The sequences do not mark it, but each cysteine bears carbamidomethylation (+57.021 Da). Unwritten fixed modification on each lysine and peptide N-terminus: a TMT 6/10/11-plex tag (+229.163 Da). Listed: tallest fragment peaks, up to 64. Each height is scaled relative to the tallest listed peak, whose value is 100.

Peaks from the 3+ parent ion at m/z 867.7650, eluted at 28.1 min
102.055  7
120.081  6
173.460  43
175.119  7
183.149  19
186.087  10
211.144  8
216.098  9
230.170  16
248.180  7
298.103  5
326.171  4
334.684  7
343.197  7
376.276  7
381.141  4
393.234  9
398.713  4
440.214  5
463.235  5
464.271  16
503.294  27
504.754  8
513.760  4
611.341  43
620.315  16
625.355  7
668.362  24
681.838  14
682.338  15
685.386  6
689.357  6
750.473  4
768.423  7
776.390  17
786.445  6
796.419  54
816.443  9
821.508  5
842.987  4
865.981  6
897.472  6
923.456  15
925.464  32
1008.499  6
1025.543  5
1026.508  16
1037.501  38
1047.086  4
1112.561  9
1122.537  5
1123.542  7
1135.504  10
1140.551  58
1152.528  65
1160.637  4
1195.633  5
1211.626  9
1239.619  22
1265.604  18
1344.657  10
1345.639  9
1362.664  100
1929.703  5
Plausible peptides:
* YAFGQETNVPLN[Deamidated]NFSADQVTR - 98%
Modifications: deamidation on N12 | Formula: C112[13C]4H174N29[15N]O38 | Bonds covered: 17 of 20 | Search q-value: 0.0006 | Protein's organism: Homo sapiens | Measured neutral mass: 2600.273 Da
Annotation:
175.119  y_1
503.294  y_4
689.357  y_6
776.390  y_7
923.456  y_8
1037.501  y_9
1152.528  y_10
1265.604  y_11
1362.664  y_12
681.838  y_12 2+
393.234  b_1
464.271  b_2
611.341  b_3
668.362  b_4
796.419  b_5
925.464  b_6
1026.508  b_7
1140.551  b_8
1239.619  b_9
1135.504  y_10-NH3
1344.657  y_12-H2O
1345.639  y_12-NH3
1008.499  b_7-H2O
1122.537  b_8-H2O
768.423  a_5
897.472  a_6
1112.561  a_8
1211.626  a_9
183.149  int PL-CO
186.087  int GQ
211.144  int PL
216.098  int TN
326.171  int PLN[Deamidated]
440.214  int PLN[Deamidated]N
102.055  E immonium
120.081  F immonium
230.170  tag ion
682.338  y_12 2+ 13C
1123.542  b_8-H2O 13C

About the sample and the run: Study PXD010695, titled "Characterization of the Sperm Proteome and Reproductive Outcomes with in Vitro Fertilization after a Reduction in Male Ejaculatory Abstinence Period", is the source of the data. Sample origin: Homo sapiens. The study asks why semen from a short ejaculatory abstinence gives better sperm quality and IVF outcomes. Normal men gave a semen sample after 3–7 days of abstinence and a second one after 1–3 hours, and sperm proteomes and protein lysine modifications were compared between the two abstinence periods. Sample conditions: material: sperm from semen; clinical group: normal. Proteolysis: trypsin. Instrument: Orbitrap Fusion; fragmentation: HCD.